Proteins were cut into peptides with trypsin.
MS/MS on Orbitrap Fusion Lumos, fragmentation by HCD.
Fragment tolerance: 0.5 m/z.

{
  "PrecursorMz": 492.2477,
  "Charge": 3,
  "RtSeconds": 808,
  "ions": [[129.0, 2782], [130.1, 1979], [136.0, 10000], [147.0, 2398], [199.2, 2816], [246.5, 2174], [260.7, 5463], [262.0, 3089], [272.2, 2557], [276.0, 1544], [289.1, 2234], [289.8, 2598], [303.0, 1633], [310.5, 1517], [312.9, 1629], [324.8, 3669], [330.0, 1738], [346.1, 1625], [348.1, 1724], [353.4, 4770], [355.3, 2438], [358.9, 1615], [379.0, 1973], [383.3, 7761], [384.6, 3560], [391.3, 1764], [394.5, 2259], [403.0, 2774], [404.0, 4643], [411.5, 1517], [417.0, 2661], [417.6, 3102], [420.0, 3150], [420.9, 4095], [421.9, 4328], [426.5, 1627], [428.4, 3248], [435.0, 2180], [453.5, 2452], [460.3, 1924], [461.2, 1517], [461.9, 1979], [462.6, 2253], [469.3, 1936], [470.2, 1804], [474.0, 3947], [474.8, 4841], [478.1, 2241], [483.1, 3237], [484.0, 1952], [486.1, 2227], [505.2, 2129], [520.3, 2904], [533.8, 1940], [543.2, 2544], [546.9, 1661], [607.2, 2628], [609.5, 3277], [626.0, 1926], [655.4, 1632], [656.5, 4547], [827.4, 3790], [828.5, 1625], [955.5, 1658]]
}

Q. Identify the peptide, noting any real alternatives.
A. RIIHGAGYSEEDK (secure)

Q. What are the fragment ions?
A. 129.0 a1 or y1-H2O | 136.0 Imm-Y | 147.0 y1 | 260.7 b4²⁺ or y4²⁺ | 262.0 y2 | 289.1 b5²⁺ | 324.8 b6²⁺ | 353.4 b7²⁺ | 355.3 a3 | 383.3 b3 | 391.3 y3 | 435.0 b8²⁺ | 469.3 b9-H2O²⁺ or y9-H2O²⁺ | 478.1 y9²⁺ or b9²⁺ | 520.3 y4 or b4 | 533.8 b10-H2O²⁺ | 543.2 b10²⁺ | 546.9 y10²⁺ | 607.2 y5 or b11²⁺ | 827.4 y7 | 828.5 y7 M+1 | 955.5 b9 or y9

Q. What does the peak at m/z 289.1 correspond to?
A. At m/z 289.1 the ion is b5²⁺, which denotes the first 5 residues (RIIHG), charge 2+.

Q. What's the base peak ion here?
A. The peak at m/z 136.0 belongs to Imm-Y, i.e. the immonium ion of tyrosine.